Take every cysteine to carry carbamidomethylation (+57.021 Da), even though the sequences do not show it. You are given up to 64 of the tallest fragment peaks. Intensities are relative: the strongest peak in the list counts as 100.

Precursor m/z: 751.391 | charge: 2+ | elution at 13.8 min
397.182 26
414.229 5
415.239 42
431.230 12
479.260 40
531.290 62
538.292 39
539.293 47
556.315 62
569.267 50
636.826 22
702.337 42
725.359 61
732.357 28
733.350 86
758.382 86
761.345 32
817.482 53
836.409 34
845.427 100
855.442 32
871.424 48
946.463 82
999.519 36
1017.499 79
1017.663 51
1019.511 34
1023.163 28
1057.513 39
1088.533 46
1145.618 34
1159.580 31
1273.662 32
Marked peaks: b4 = 414.229, y4 = 431.230, b6-H2O = 538.292, b6-NH3 = 539.293, b6 = 556.315, y13 2+ = 636.826, y7 = 758.382, y8 = 845.427, y9 = 946.463, y10 = 1017.499, y11 = 1088.533, y12 = 1159.580
Hits:
#1 TQLAAATSQAQAANR	99%
Molecular formula: C60H104N22O23
Source protein: Uncharacterized protein (CHLRE_06g259100v5, A0A2K3DMK6)
Residues: 744-758
Neutral mass: 1500.767 Da

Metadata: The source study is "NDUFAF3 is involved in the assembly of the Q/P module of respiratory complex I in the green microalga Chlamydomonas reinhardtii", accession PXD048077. Derived from Chlamydomonas reinhardtii. Conditions of this sample: material: purified mitochondria; extract: immunoprecipitation eluate. The protease here was trypsin. Source instrument: Q Exactive.